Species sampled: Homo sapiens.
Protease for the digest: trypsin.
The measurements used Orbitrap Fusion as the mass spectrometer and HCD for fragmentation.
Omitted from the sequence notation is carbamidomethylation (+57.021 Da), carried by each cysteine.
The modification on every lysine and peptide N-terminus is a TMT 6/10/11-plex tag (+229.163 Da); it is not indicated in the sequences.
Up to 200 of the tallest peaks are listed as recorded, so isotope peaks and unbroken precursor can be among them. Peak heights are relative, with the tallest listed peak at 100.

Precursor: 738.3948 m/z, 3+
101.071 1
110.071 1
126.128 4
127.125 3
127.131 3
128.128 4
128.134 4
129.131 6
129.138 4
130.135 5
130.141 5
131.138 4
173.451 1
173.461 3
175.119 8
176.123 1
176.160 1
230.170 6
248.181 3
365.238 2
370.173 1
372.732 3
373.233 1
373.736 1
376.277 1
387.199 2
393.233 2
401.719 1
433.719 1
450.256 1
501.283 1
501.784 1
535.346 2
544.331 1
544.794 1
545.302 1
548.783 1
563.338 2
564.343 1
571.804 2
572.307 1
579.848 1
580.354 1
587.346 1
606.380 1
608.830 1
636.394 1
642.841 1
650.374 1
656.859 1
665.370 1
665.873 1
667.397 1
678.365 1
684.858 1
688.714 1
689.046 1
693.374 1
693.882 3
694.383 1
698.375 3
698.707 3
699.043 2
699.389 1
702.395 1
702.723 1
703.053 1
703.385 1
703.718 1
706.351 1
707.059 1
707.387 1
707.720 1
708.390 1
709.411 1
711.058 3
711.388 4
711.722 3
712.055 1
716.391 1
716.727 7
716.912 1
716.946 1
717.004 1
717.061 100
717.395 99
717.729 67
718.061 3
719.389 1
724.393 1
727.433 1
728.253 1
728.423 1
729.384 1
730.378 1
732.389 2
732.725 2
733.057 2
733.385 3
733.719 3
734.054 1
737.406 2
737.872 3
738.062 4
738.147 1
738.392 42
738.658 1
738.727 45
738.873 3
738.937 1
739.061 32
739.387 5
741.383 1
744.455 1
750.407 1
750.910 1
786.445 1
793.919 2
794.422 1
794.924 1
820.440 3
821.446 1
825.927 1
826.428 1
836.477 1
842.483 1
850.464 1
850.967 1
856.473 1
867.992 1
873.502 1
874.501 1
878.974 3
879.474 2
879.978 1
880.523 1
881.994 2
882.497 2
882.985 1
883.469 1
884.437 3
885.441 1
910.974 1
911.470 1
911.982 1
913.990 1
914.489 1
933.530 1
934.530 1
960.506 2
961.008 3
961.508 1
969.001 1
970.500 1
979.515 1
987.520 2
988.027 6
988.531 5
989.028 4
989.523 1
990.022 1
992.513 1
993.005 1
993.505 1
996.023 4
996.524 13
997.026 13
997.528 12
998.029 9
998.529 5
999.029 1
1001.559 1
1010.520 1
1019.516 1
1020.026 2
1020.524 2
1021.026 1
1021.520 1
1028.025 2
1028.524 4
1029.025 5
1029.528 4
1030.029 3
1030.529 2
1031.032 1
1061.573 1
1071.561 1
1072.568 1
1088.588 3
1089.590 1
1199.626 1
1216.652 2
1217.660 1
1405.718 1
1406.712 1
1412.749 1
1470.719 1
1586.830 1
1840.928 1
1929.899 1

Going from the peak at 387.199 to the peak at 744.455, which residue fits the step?
Spacing 357.256 -> lysine (K) with a TMT 6/10/11-plex tag, residue mass 357.258.

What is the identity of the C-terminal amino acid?
R, that is, arginine.

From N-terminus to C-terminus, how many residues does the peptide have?
Residue count: 15.

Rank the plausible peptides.
YGISSM[Oxidation]IQSQEKPDR
P(correct): 99%

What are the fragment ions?
precursor-CH4SO+++ = 717.06 | precursor-CH4SO+++ M+1 = 717.40 | precursor-CH4SO+++ M+2 = 717.73 | precursor+++ M+1 = 738.73 | precursor+++ = 738.39 | precursor+++ M+2 = 739.06 | y1 = 175.12 | whole tag = 230.17 | tag reporter = 129.13 | tag reporter = 130.14 | tag reporter = 130.14 | tag reporter = 131.14 | tag reporter = 128.13 | tag reporter = 129.14 | tag reporter = 128.13 | tag reporter = 126.13 | precursor-H2O+++ M+3 = 733.39 | precursor-CH4SO+++ M+3 = 718.06 | tag reporter = 127.13 | y4++ = 372.73 | y14-CH4SO++ = 878.97 | y7 = 1088.59 | tag reporter = 127.13 | b6 = 884.44 | b6-CH4SO = 820.44 | b14++ = 1020.03 | precursor-H2O+++ M+1 = 732.73 | y3 = 387.20 | b1 = 393.23 | y14-CH4SO++ M+1 = 879.47 | a3 = 535.35 | b14++ M+1 = 1020.52 | b3 = 563.34 | precursor-H2O+++ = 732.39 | y12-CH4SO++ = 793.92 | a1 = 365.24 | precursor-H2O+++ M+2 = 733.06 | y8 = 1216.65 | b14++ M+2 = 1021.03 | y4 = 744.46 | b7-CH4SO = 933.53 | y12-CH4SO++ M+1 = 794.42 | y10-NH3++ = 730.38 | b12++ M+1 = 914.49 | b4 = 650.37 | y14++ M+1 = 911.47 | y3-NH3 = 370.17 | y7-NH3 = 1071.56 | y9++ = 665.37 | y14-CH4SO++ M+2 = 879.98 | b2 = 450.26 | y8 M+1 = 1217.66 | y8-NH3 = 1199.63 | y7 M+1 = 1089.59 | y14++ = 910.97 | y7++ = 544.79 | y4++ M+1 = 373.23 | b12++ = 913.99 | y5 = 873.50 | b5-H2O = 719.39 | b11-CH4SO = 1405.72 | y6 = 1001.56 | y8++ = 608.83 | y12-CH4SO++ M+2 = 794.92 | b6-CH4SO M+1 = 821.45 | b6 M+1 = 885.44 | b11-CH4SO M+1 = 1406.71 | y4-NH3 = 727.43 | y9-NH3++ = 656.86 | y9++ M+1 = 665.87 | b7-H2O = 979.52 | y5-NH3 = 856.47 | y6++ M+1 = 501.78 | y6++ = 501.28 | y12++ M+1 = 826.43 | Imm-Q = 101.07 | y12++ = 825.93 | y7-NH3 M+1 = 1072.57 | y12-CH4SO = 1586.83 | b14++ M+3 = 1021.52 | y5 M+1 = 874.50 | b7-CH4SO M+1 = 934.53 | b3 M+1 = 564.34 | y1 M+1 = 176.12 | y4++ M+2 = 373.74